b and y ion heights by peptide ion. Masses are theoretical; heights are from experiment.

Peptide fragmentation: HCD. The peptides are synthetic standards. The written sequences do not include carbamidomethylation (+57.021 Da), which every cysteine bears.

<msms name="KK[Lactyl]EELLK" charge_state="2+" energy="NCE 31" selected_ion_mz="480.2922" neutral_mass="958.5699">
<mz>147.113 260.197 631.366 700.388 813.472 458.261 329.218 373.281 294.155 831.482 502.324 416.245</mz>
<rel>100 34 30 30 24 11 10 7 5 5 2 1</rel>
<ion>"y1" "y2" "y5" "b5" "b6" "b3" "b2" "y3" "b4 2+" "y6" "y4" "y6 2+"</ion>
</msms>

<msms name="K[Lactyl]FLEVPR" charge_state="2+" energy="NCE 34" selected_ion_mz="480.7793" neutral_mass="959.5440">
<mz>613.367 175.119 760.435 500.283 272.172 371.240 348.192</mz>
<rel>100 81 56 36 28 25 12</rel>
<ion>"y5" "y1" "y6" "y4" "y2" "y3" "b2"</ion>
</msms>

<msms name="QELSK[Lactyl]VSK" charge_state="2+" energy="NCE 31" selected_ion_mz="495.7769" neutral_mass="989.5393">
<mz>620.361 234.145 147.113 733.445 333.213 533.329 862.488 258.108 371.193 658.341 267.168 310.684 379.208</mz>
<rel>100 99 93 88 64 38 18 14 13 9 7 6 2</rel>
<ion>"y5" "y2" "y1" "y6" "y3" "y4" "y7" "b2" "b3" "b5" "y4 2+" "y5 2+" "b6 2+"</ion>
</msms>

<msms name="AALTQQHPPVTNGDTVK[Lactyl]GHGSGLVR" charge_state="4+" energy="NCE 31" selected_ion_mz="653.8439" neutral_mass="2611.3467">
<mz>274.187 175.119 931.990 143.081 786.403 363.206 491.775 824.098 256.166 485.272 782.427 591.833 785.403 982.543 725.405 621.662 883.463 357.213 649.347 734.879 750.389 541.309 1182.659 847.442 780.396 588.346 834.937 391.717 361.209 444.293 813.419 433.233 472.751 1354.707 1000.519 675.676 1081.611 1468.750 1043.563</mz>
<rel>100 91 60 54 51 46 28 28 28 27 24 23 23 20 19 17 16 15 12 11 9 9 8 8 6 6 5 4 4 4 4 3 3 3 2 1 1 1 1</rel>
<ion>"y2" "y1" "y18 2+" "b2" "y22 3+" "y7 2+" "y9 2+" "y23 3+" "b3" "b5" "y8" "y11 2+" "y15 2+" "y9" "y7" "y18 3+" "y17 2+" "b4" "y12 2+" "y14 2+" "b7" "y10 2+" "y11" "b8" "b23 3+" "y6" "y16 2+" "y8 2+" "y10 3+" "y4" "b24 3+" "y12 3+" "b9 2+" "y13" "y19 2+" "b19 3+" "y10" "y14" "b10"</ion>
</msms>

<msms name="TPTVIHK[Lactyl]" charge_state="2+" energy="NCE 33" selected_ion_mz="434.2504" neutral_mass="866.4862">
<mz>356.193 110.071 219.134 469.277 300.155 199.108 399.224</mz>
<rel>100 32 11 8 4 4 1</rel>
<ion>"y2" "Imm-H" "y1" "y3" "b3" "b2" "b4"</ion>
</msms>

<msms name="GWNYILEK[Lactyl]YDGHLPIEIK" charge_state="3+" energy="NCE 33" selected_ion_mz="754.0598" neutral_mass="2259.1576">
<mz>244.108 599.376 358.151 1184.631 260.197 813.940 147.113 1021.568 906.541 692.877 757.398 712.460 1384.747 870.483 521.214 389.239 1513.790 1626.874 952.014 634.298 592.819 849.519 502.324</mz>
<rel>100 94 44 41 39 37 36 31 29 24 21 20 19 17 15 15 13 8 6 5 5 5 4</rel>
<ion>"b2" "y5" "b3" "y10" "y2" "y13 2+" "y1" "y9" "y8" "y11 2+" "y12 2+" "y6" "y11" "y14 2+" "b4" "y3" "y12" "y13" "y15 2+" "b5" "y10 2+" "y7" "y4"</ion>
</msms>